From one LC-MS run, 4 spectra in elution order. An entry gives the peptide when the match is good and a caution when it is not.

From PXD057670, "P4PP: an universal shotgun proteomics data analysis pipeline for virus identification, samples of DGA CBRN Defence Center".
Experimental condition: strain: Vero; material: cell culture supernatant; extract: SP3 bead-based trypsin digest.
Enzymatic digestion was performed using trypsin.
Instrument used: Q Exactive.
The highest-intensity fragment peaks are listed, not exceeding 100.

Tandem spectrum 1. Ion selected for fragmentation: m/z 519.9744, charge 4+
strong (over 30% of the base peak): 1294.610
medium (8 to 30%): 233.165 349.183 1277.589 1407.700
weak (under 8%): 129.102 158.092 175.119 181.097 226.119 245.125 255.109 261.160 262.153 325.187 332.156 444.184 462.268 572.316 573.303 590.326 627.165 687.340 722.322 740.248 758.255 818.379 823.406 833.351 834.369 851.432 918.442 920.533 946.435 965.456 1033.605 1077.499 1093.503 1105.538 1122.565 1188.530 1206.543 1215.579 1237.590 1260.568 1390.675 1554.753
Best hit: ECCHGDLLECADDRADLAK
ID confidence: tentative, 60%
Also possible: something unlisted, tentative, 40%
Labelled peaks:
1077.499  y(10)
1206.543  y(11)
758.255  b(7)
129.102  y(1)-H2O
1188.530  y(11)-H2O
627.165  b(6)-H2O
740.248  b(7)-H2O
Probably co-isolated: FLGDRDFNQLSSR, 3+, precursor 518.93. Ions: y(1) 175.119, b(2) 261.160, y(2) 262.153, y(3) 349.183, y(4) 462.268, y(5) 590.326, y(7) 851.432, b(9) 1093.503, y(9) 1122.565, y(10) 1237.590, y(11) 1294.610, y(12) 1407.700

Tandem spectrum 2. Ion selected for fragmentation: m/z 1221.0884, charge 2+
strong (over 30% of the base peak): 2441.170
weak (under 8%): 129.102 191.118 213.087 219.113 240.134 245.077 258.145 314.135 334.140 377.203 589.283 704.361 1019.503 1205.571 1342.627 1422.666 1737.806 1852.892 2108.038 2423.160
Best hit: AFDEKLFTFHADICTLPDTEK
ID confidence: good, 90%
Also possible: none
Labelled peaks:
377.203  y(3)
589.283  y(5)
1019.503  y(9)
1205.571  y(11)
1342.627  y(12)
1737.806  y(15)
2108.038  y(18)
219.113  b(2)
334.140  b(3)
704.361  b(6)
1422.666  b(12)
1852.892  b(16)
129.102  y(1)-H2O
258.145  y(2)-H2O
191.118  a(2)
2441.170  p

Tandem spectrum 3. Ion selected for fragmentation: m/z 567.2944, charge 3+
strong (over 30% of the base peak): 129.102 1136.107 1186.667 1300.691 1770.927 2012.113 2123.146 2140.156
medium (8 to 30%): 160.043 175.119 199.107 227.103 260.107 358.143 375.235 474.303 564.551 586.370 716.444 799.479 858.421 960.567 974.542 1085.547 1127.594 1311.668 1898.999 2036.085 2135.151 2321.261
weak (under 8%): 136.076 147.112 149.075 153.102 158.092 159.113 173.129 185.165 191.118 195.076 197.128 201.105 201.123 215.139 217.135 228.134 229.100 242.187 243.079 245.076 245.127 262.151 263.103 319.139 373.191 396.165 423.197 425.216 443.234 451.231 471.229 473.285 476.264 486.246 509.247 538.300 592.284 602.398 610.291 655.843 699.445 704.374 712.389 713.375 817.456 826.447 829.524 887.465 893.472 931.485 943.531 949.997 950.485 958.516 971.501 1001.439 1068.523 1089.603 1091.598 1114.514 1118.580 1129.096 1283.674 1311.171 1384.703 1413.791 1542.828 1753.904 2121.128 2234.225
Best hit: HSGNITFDEIINIAR
ID confidence: good, 90%
Also possible: none
Labelled peaks:
175.119  y(1)
473.285  y(4)
586.370  y(5)
699.445  y(6)
943.531  y(8)
396.165  b(4)
509.247  b(5)
610.291  b(6)
1001.439  b(9)
1114.514  b(10)
158.092  y(1)-NH3
592.284  b(6)-H2O

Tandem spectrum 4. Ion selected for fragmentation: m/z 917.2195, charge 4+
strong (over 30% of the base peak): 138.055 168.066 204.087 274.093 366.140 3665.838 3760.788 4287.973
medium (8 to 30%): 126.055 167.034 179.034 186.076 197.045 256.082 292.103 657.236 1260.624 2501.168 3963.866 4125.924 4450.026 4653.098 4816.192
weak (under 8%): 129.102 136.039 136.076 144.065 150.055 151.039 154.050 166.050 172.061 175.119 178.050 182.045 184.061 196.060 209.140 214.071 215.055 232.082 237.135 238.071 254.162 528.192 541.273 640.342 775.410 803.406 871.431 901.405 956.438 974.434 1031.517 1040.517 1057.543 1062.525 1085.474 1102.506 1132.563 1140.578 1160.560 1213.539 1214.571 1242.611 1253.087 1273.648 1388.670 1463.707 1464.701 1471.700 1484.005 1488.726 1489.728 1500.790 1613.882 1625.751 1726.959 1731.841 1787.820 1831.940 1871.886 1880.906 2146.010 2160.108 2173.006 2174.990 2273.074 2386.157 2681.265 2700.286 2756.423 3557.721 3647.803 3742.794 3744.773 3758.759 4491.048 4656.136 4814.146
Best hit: FKDLGEEHFKGLVLIAFSQYLQQCPFDEHVK
ID confidence: good, 90%
Also possible: none
Labelled peaks:
871.431  y(7)
974.434  y(8)
1102.506  y(9)
956.438  b(8)
1500.790  b(13)
1613.882  b(14)
1726.959  b(15)
2160.108  b(19)
129.102  y(1)-H2O
1085.474  y(9)-NH3
1213.539  y(10)-NH3
1273.648  y(22)-NH3(2+)
1214.571  b(10)-NH3
3665.838  p
136.076  Imm-Y